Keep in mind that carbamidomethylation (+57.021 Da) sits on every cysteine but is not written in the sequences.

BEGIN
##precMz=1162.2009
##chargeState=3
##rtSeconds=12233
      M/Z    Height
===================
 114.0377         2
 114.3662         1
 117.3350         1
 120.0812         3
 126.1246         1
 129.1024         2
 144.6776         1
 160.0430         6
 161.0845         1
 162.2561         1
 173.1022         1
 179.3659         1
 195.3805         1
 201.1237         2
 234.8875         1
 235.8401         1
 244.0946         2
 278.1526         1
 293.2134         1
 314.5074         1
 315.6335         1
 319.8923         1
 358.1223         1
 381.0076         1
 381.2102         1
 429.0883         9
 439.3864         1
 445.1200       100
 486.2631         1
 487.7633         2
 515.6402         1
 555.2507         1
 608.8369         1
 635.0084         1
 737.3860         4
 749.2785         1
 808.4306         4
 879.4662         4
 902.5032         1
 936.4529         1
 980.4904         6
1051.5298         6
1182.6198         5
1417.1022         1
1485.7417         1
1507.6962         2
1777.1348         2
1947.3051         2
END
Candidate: no peptide assigned

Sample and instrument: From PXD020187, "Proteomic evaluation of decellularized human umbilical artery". In terms of species, the sample is from Homo sapiens. Recorded for this sample: material: umbilical artery; treatment: decellularized (CHAPS then SDS detergent). The protein sample was treated with trypsin for digestion. These are HCD spectra acquired on LTQ.